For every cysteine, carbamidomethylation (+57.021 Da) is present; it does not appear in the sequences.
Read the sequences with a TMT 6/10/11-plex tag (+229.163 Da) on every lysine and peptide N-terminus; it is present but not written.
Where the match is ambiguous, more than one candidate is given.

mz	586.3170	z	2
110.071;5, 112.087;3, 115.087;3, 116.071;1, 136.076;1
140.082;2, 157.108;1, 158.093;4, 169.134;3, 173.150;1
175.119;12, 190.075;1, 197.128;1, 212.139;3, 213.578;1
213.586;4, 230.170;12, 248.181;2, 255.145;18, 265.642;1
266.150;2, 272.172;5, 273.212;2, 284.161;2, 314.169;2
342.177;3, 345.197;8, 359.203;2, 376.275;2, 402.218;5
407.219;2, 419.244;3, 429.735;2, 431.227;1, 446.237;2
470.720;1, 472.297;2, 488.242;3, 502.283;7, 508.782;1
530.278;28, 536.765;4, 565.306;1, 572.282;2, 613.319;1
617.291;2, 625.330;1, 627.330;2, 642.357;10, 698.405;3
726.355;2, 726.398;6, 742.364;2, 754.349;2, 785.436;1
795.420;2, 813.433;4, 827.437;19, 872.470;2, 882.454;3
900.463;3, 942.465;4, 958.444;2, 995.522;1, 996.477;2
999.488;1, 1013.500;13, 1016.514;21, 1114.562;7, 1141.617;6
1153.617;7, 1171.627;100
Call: DGQPVSSPR
Certainty: high, 99%
Modifications: only the fixed ones
Elemental formula: C46[13C]4H83N14[15N]O17
Theoretical neutral mass: 1170.6196 Da
Share of listed intensity explained: 68%
Backbone bonds with an ion: 8 of 8
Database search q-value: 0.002
Taxon: Homo sapiens
Precursor neutral mass: 1170.619 Da
Peaks accounted for:
mz,ion
112.087,immonium R-NH3
157.108,y1-H2O
158.093,y1-NH3
175.119,y1
230.170,cleaved tag
255.145,y2-NH3
266.150,internal PVS-H2O
272.172,y2
284.161,internal PVS
342.177,y3-NH3
345.197,b1
359.203,y3
402.218,b2
446.237,y4
502.283,a3
530.278,b3
625.330,y6-NH3
627.330,b4
642.357,y6
698.405,a5
726.398,b5
785.436,a6
795.420,b6-H2O
813.433,b6
827.437,y8
872.470,a7
882.454,b7-H2O
900.463,b7
1171.627,precursor

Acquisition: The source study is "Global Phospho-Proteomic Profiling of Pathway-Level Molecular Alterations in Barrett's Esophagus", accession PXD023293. The sample analysed here came from Homo sapiens. Experimental condition: material: esophageal biopsy; multiplexed: Barrett's esophagus, paired adjacent normal and non-Barrett's control biopsies. Enzyme used for proteolysis: trypsin. What were the spectra measured on? Q Exactive HF-X. Charge deconvolution was applied to those fragments whose charge was readable.